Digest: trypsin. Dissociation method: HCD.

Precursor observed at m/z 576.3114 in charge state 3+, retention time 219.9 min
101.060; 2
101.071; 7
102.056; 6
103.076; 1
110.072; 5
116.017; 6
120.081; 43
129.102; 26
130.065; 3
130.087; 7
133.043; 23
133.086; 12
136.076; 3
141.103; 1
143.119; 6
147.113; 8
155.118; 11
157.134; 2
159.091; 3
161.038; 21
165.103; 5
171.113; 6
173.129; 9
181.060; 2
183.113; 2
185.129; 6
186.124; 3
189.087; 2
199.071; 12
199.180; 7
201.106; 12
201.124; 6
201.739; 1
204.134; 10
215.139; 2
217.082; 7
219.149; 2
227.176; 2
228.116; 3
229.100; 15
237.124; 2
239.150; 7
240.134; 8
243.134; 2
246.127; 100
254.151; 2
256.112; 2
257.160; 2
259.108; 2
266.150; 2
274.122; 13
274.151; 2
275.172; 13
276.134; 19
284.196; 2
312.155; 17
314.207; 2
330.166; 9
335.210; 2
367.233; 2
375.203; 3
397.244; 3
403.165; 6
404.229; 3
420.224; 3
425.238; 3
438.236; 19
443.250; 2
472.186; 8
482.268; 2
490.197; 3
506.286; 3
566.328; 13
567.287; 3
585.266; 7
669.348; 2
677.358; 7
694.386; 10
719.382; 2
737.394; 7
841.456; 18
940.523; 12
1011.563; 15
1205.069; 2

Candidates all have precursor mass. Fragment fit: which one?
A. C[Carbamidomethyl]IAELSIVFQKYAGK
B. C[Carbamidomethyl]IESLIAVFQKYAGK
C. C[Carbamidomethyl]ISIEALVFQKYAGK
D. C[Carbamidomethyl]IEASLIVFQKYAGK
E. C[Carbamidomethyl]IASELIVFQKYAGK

Final answer: B, C[Carbamidomethyl]IESLIAVFQKYAGK. The counts of b and y ions that match are 9 for A, 13 for B, 9 for C, 10 for D and 9 for E.

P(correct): 99%
Peaks accounted for:
101.071 imm(Q)
102.056 imm(E)
120.081 imm(F)
129.102 y1-18
130.087 y1-17
133.043 a1
136.076 imm(Y)
143.119 internal AV-28
147.113 y1
157.134 internal IA-28
171.113 internal AV
173.129 internal SL-28
183.113 internal SL-18
185.129 internal IA
186.124 y2-18
189.087 internal ES-28
199.071 internal ES-18
199.180 internal LI-28
201.124 internal SL
204.134 y2
215.139 internal IE-28
217.082 internal ES
227.176 internal LI
243.134 internal IE
246.127 a2
256.112 b2-18
257.160 y3-18
274.122 b2
275.172 y3
276.134 internal FQ
284.196 internal IAV
312.155 internal IES-18
314.207 internal SLI
330.166 internal IES
375.203 internal VFQ
403.165 b3
404.229 internal FQK
420.224 y4-18
438.236 y4
443.250 internal IESL
472.186 b4-18
490.197 b4
506.286 y9^2
566.328 y5
585.266 b5-18
677.358 y6-17
694.386 y6
841.456 y7
940.523 y8
1011.563 y9